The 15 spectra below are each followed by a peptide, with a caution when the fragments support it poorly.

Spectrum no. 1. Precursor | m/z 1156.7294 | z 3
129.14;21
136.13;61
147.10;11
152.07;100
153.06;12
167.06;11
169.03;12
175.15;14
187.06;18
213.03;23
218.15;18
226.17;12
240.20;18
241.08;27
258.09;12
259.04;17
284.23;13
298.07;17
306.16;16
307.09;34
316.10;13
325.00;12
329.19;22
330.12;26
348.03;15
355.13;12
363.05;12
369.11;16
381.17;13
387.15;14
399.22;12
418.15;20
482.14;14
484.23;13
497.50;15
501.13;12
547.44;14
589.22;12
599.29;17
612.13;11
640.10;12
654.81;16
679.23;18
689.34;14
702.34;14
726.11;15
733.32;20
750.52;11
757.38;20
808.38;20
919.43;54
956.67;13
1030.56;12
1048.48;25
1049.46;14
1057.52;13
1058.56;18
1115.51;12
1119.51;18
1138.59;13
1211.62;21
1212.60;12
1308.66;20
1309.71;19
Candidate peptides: no peptide assigned

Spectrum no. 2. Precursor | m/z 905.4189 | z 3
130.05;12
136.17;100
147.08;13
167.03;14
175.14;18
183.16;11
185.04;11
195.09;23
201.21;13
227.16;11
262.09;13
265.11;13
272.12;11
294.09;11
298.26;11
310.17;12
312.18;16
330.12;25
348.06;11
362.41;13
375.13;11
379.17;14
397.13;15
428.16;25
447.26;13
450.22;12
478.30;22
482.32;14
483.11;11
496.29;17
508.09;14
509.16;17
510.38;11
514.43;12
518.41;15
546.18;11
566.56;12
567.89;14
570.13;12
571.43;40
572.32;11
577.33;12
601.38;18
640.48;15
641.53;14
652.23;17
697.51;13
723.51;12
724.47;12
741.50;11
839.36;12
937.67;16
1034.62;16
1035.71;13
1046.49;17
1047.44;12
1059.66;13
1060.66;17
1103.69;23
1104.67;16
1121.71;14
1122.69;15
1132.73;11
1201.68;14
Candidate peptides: unknown

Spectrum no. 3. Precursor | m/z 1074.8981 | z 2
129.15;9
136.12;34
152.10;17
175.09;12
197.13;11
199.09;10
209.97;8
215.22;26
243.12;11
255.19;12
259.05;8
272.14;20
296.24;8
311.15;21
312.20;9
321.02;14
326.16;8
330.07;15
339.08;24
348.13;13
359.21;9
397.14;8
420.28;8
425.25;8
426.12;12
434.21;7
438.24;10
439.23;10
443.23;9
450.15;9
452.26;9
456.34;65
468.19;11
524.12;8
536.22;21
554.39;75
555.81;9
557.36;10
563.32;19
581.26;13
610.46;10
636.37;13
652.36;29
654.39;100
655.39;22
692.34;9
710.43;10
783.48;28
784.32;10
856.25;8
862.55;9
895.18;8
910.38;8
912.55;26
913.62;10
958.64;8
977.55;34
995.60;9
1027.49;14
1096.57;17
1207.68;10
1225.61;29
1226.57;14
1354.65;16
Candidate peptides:
#1 ELES(+79.97)GTEES(+79.97)DEEPTPSPR | fairly high
#2 ELESGT(+79.97)EES(+79.97)DEEPTPSPR | very low
Annotation, taking the likeliest candidate:
175.09 y1+
272.14 y2+
359.21 y3+
456.34 y4+
557.36 y5+
654.39 y6+
783.48 y7+
912.55 y8+
1027.49 y9+
243.12 b2+
255.19 y2-NH3+
636.37 y6-H2O+
1096.57 y10-H3PO4+
1225.61 y11-H3PO4+
1354.65 y12-H3PO4+
215.22 a2+
655.39 y6+ isotope
784.32 y7+ isotope
913.62 y8+ isotope
1226.57 y11-H3PO4+ isotope

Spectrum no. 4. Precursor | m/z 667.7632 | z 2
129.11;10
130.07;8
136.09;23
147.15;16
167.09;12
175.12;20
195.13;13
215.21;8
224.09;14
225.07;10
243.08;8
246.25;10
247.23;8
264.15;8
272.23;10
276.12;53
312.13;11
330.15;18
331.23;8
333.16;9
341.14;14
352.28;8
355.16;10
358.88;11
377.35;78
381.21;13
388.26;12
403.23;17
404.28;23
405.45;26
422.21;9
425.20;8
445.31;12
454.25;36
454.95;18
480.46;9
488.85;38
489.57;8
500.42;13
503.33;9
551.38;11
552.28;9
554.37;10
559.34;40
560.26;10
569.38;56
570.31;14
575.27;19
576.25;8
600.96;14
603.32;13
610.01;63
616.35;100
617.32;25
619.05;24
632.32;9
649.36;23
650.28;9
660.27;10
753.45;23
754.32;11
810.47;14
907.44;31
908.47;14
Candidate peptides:
#1 EMS(+79.97)PGHGPGETR | high
Annotation:
175.12 y1+
276.12 y2+
559.34 y5+
616.35 y6+
753.45 y7+
377.35 y7++
810.47 y8+
907.44 y9+
454.25 y9++
603.32 y11++
488.85 y10-H3PO4++
243.08 b2-H2O+
330.15 b3-H3PO4+
388.26 y3-NH3+ or b8-H3PO4++
619.05 precursor-H3PO4++
560.26 y5+ isotope
617.32 y6+ isotope
754.32 y7+ isotope
908.47 y9+ isotope

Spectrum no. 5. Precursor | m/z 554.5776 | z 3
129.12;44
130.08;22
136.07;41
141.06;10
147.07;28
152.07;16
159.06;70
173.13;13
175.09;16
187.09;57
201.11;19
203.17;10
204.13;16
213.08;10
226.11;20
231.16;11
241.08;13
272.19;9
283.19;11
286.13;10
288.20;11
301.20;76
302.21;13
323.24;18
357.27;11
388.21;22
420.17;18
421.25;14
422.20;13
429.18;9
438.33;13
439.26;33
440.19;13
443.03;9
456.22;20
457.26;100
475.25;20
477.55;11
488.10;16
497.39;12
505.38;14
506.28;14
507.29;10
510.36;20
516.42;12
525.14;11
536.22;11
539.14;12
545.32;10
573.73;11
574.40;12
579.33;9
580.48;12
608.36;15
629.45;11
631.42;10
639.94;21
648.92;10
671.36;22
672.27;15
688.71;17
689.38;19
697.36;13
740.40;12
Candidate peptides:
#1 DAVTEGNHS(+79.97)PVSSPGK | high
Annotation:
147.07 y1+
204.13 y2+
301.20 y3+
388.21 y4+
475.25 y5+
574.40 y6+
671.36 y7+
573.73 y11++
187.09 b2+
286.13 b3+
129.12 y1-H2O+
283.19 y3-H2O+
457.26 y5-H2O+
740.40 y8-H3PO4+
439.26 y9-H3PO4++
159.06 a2+

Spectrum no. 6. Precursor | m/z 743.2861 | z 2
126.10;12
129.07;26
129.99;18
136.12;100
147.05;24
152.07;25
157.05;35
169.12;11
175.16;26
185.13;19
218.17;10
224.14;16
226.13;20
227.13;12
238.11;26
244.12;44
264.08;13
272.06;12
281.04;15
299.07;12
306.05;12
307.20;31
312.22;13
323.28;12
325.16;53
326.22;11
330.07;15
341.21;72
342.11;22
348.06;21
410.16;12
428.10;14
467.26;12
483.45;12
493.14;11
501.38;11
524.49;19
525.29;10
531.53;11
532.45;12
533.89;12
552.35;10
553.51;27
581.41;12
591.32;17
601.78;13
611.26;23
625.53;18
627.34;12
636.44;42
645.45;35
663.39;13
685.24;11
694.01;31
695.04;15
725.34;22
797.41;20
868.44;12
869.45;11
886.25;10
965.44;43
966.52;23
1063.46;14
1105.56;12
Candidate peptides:
#1 SPGT(+79.97)PAGEGSGS(+79.97)PPK | low
#2 SPGT(+79.97)PAGEGS(+79.97)GSPPK | very low
#3 S(+79.97)PGTPAGEGSGS(+79.97)PPK | very low
#4 S(+79.97)PGTPAGEGS(+79.97)GSPPK | very low
Annotation, taking the likeliest candidate:
147.05 y1+
244.12 y2+
341.21 y3+
1063.46 y11+
532.45 y11++
185.13 b2+
591.32 b6+
129.07 y1-H2O+
226.13 y2-H2O+
323.28 y3-H2O+
410.16 y4-H3PO4+
467.26 y5-H3PO4+
611.26 y7-H3PO4+
797.41 y9-H3PO4+
868.44 y10-H3PO4+
965.44 y11-H3PO4+
224.14 b3-H2O+
325.16 b4-H3PO4+
493.14 b6-H3PO4+
157.05 a2+
694.01 precursor-H3PO4++

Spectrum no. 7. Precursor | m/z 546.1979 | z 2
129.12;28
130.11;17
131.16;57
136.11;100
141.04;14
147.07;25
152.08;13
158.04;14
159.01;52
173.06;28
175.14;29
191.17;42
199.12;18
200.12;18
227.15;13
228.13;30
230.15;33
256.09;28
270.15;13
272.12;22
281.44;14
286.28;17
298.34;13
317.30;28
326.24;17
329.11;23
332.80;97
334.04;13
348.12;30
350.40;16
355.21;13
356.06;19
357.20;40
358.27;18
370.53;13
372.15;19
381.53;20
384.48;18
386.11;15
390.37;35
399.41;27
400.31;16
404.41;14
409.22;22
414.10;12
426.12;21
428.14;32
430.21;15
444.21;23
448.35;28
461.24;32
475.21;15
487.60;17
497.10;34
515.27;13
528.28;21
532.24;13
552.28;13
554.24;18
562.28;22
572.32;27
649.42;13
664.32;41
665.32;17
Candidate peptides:
#1 SASESAGS(+79.97)SGTA | very low
#2 SASES(+79.97)AGSSGTA | very low
#3 SASESAGSS(+79.97)GTA | very low
#4 SAS(+79.97)ESAGSSGTA | very low
Annotation, taking the likeliest candidate:
191.17 y2+
159.01 b2+
461.24 y6-H3PO4+
532.24 y7-H3PO4+
141.04 b2-H2O+
228.13 b3-H2O+
357.20 b4-H2O+
444.21 b5-H2O+
515.27 b6-H2O+
572.32 b7-H2O+
131.16 a2+
497.10 precursor-H3PO4++

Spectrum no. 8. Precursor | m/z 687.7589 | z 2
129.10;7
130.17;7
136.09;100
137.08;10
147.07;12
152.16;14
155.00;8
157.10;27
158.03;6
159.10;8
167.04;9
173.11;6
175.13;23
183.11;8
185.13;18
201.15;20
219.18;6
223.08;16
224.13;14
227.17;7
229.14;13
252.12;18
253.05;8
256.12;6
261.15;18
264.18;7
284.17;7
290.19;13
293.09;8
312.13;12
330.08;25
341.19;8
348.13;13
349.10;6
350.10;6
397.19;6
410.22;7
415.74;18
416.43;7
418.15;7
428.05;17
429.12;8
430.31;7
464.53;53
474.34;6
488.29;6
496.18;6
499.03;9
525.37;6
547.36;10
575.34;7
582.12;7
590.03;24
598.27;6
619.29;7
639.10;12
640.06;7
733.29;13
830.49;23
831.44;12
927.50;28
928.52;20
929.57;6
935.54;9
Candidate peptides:
#1 S(+79.97)LS(+79.97)PPWEQDR | high
Annotation:
175.13 y1+
290.19 y2+
418.15 y3+
547.36 y4+
733.29 y5+
830.49 y6+
415.74 y6++
927.50 y7+
464.53 y7++
157.10 y1-H2O+
183.11 b2-H3PO4+
350.10 b3-H3PO4+
639.10 precursor-H3PO4++
159.10 W immonium
831.44 y6+ isotope
928.52 y7+ isotope

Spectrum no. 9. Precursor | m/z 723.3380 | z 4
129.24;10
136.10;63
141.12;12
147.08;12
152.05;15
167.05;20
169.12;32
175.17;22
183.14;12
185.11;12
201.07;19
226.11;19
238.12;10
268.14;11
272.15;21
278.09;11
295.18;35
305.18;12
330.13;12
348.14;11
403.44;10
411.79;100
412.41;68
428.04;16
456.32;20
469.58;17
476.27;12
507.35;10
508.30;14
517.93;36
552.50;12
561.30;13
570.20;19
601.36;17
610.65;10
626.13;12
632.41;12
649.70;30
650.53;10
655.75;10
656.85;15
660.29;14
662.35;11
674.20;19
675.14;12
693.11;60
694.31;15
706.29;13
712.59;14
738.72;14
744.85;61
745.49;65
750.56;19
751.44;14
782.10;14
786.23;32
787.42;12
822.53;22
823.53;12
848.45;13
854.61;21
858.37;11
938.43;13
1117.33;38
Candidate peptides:
#1 APS(+79.97)PQPGLGSIHADSPPS(+79.97)PDPIRPPSR | fairly high
#2 APSPQPGLGS(+79.97)IHADSPPS(+79.97)PDPIRPPSR | very low
Annotation, taking the likeliest candidate:
175.17 y1+
456.32 y4+
822.53 y7+
411.79 y7++
469.58 y8++
517.93 y9++
1117.33 y21++
745.49 y21+++
169.12 b2+
561.30 b5+
552.50 y10-H3PO4++
693.11 y13-H3PO4++
750.56 y14-H3PO4++
786.23 y15-H3PO4++
854.61 y16-H3PO4++
238.12 b3-H3PO4+
141.12 a2+
823.53 y7+ isotope

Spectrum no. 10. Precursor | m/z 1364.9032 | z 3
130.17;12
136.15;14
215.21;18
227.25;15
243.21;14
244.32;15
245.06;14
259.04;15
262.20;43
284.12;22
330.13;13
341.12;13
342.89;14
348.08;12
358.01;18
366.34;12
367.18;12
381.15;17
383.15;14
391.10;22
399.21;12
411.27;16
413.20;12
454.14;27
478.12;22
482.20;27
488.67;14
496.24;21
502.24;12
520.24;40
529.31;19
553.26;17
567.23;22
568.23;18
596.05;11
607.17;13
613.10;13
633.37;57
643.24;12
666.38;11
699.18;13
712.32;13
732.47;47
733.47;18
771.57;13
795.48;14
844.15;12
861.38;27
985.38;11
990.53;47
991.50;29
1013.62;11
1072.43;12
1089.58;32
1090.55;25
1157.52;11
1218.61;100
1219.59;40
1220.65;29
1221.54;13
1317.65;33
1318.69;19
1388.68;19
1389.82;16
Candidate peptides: unassigned

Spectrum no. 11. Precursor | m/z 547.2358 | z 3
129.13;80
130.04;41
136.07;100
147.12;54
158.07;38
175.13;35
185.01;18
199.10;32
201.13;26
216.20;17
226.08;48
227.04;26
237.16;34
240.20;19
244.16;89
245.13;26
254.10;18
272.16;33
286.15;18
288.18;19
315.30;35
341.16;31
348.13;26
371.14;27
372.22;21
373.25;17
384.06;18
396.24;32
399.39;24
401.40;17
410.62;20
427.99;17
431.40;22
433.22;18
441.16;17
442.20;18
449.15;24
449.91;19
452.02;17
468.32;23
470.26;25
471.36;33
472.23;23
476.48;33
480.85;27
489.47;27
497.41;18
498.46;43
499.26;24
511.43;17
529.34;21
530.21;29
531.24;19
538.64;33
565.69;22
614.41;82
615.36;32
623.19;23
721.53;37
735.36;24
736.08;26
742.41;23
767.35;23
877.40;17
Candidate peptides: unidentified

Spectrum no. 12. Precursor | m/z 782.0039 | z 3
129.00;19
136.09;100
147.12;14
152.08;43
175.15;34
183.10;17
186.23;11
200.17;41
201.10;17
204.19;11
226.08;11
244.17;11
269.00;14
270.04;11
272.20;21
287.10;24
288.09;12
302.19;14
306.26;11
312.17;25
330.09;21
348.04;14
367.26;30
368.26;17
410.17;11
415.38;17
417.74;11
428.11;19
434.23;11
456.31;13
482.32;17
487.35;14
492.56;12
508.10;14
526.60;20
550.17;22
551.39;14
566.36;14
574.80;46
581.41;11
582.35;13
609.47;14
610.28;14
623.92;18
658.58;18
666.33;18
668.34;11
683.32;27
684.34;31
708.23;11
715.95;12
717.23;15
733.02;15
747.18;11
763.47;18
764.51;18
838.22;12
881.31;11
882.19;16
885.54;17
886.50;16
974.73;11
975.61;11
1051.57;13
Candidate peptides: no confident match

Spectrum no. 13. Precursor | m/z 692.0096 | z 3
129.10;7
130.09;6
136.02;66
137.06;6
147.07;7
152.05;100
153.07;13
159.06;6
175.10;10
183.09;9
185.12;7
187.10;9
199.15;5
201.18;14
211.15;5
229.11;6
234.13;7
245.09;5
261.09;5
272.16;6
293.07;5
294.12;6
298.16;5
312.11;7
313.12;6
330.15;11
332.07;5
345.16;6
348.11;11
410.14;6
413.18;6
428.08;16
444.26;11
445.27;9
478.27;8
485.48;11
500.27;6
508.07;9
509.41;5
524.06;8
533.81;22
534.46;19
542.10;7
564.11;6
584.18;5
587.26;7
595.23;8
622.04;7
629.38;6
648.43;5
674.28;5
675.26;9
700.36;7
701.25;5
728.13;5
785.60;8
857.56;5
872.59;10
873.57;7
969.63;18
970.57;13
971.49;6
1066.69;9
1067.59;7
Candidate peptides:
#1 LSEDS(+79.97)DAPLPPSGVELVLR | high
Annotation:
175.10 y1+
785.60 y7+
872.59 y8+
969.63 y9+
485.48 y9++
1066.69 y10+
533.81 y10++
201.18 b2+
330.15 b3+
183.09 b2-H2O+
700.36 b7-H3PO4+
873.57 y8+ isotope
970.57 y9+ isotope
1067.59 y10+ isotope

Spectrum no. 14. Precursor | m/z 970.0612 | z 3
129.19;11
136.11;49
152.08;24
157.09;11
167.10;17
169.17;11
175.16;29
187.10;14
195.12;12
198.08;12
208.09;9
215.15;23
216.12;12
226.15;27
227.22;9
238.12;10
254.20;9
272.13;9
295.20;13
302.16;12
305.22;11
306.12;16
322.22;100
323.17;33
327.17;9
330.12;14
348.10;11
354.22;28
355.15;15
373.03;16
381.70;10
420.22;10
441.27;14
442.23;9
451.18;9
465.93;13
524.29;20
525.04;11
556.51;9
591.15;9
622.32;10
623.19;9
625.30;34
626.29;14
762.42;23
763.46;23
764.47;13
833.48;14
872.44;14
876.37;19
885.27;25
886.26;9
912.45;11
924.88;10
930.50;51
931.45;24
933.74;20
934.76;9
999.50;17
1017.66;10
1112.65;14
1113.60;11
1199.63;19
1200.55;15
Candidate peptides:
#1 VDSSTNSSPS(+79.97)PQQSESLS(+79.97)PAHTSDFR | low
#2 VDSSTNSS(+79.97)PSPQQSESLS(+79.97)PAHTSDFR | very low
#3 VDSSTNS(+79.97)SPSPQQSESLS(+79.97)PAHTSDFR | very low
#4 VDSSTNSSPSPQQS(+79.97)ESLS(+79.97)PAHTSDFR | very low
Annotation, taking the likeliest candidate:
175.16 y1+
322.22 y2+
524.29 y4+
625.30 y5+
762.42 y6+
381.70 y6++
833.48 y7+
930.50 y8+
465.93 y8++
1017.66 y17++
215.15 b2+
302.16 b3+
305.22 y2-NH3+
420.22 y3-NH3+
912.45 y8-H2O+
999.50 y9-H3PO4+
1112.65 y10-H3PO4+
1199.63 y11-H3PO4+
187.10 a2+
885.27 y15++ or y16-H3PO4++
626.29 y5+ isotope
931.45 y8+ isotope
1113.60 y10-H3PO4+ isotope
1200.55 y11-H3PO4+ isotope

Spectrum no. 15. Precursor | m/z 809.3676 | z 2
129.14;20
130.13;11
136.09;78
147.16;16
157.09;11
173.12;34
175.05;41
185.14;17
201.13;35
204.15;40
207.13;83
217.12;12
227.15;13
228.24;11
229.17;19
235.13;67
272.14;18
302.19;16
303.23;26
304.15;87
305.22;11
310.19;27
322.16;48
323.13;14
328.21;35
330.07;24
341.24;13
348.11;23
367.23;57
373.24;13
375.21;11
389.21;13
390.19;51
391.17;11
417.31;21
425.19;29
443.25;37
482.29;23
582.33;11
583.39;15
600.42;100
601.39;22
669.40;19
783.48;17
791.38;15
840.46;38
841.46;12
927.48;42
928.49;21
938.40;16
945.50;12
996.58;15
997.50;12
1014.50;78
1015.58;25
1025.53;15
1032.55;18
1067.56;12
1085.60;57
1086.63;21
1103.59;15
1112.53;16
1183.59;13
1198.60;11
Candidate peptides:
#1 SFSLASSGNS(+79.97)PISQR | high
Annotation:
175.05 y1+
303.23 y2+
390.19 y3+
600.42 y5+
938.40 y8+
1025.53 y9+
1112.53 y10+
1183.59 y11+
235.13 b2+
322.16 b3+
157.09 y1-H2O+
373.24 y3-NH3+
582.33 y5-H2O+
669.40 y6-H3PO4+
783.48 y7-H3PO4+
840.46 y8-H3PO4+
927.48 y9-H3PO4+
1014.50 y10-H3PO4+
1085.60 y11-H3PO4+
1198.60 y12-H3PO4+
217.12 b2-H2O+
304.15 b3-H2O+
417.31 b4-H2O+
207.13 a2+
583.39 y5-NH3+ or y11-H2O++
391.17 y3+ isotope
601.39 y5+ isotope
841.46 y8-H3PO4+ isotope
928.49 y9-H3PO4+ isotope
1015.58 y10-H3PO4+ isotope
1086.63 y11-H3PO4+ isotope

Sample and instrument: Sample from Mus musculus. Analysis was carried out on Orbitrap Fusion Lumos. The fragment scans are low resolution (about ±0.5 m/z).